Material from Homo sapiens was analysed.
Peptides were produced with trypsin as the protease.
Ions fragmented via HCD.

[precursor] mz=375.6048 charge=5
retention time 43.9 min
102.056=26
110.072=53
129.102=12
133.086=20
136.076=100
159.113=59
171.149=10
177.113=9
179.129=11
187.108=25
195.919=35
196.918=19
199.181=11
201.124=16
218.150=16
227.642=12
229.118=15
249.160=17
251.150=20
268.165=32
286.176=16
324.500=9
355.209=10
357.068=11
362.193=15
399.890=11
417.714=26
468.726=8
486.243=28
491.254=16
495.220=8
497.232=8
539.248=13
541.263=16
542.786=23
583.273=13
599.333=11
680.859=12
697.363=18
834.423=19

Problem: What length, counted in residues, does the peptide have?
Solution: It contains 17 residues.

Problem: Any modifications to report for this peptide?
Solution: Negative.

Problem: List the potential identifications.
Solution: VSVVEYLLHHGADVHAK [99%]

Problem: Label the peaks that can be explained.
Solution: 102.056 E immonium, 110.072 H immonium, 129.102 y1-H2O+, 136.076 Y immonium, 159.113 a2+, 187.108 b2+, 201.124 y2-NH3+, 218.150 y2+, 227.642 y4++, 229.118 VE internal, 251.150 LH internal, 268.165 b3-H2O+, 286.176 b3+, 324.500 y9+++, 355.209 y3+, 362.193 y10+++, 399.890 y11+++, 417.714 y8++, 486.243 y9++, 491.254 VVEY internal, 542.786 y10++, 599.333 y11++, 680.859 y12++, 697.363 y7+, 834.423 y8+